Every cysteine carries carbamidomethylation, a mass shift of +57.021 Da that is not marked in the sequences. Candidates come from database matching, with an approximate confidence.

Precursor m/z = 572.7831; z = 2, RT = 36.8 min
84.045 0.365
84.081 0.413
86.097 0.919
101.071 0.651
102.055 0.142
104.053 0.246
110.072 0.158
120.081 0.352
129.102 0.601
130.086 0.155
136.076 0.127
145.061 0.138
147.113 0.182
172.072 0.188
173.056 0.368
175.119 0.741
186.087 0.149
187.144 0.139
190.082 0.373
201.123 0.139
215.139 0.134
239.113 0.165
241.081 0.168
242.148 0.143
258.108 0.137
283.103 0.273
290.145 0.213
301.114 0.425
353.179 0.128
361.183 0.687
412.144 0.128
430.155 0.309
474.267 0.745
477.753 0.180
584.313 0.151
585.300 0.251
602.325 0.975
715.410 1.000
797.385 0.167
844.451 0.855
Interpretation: DGQELQIADR 0.99
Formula: C46H77N15O19
Monoisotopic mass: 1143.5520 Da
Backbone bonds with an ion: 8 of 9
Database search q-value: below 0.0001
Protein's organism: Mus musculus
Measured neutral mass: 1143.552 Da
Residues whose order the peaks leave open: D1-G2
Ion assignments: 175.12 -> y(1) | 290.15 -> y(2) | 361.18 -> y(3) | 474.27 -> y(4) | 602.33 -> y(5) | 715.41 -> y(6) | 844.45 -> y(7) | 173.06 -> b(2) | 301.11 -> b(3) | 430.16 -> b(4) | 584.31 -> y(5)-H2O | 585.30 -> y(5)-NH3 | 477.75 -> y(8)-H2O++ | 283.10 -> b(3)-H2O | 412.14 -> b(4)-H2O | 145.06 -> a(2) | 186.09 -> internal GQ | 242.15 -> internal LQ | 258.11 -> internal QE | 84.05 -> E-H2O immonium | 86.10 -> L/I immonium | 101.07 -> Q immonium | 102.06 -> E immonium

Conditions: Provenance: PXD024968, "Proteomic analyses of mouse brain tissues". The sample under study is from Mus musculus. The proteins were cleaved with trypsin. The fragmentation method was HCD, and the measurements were made on Q Exactive HF.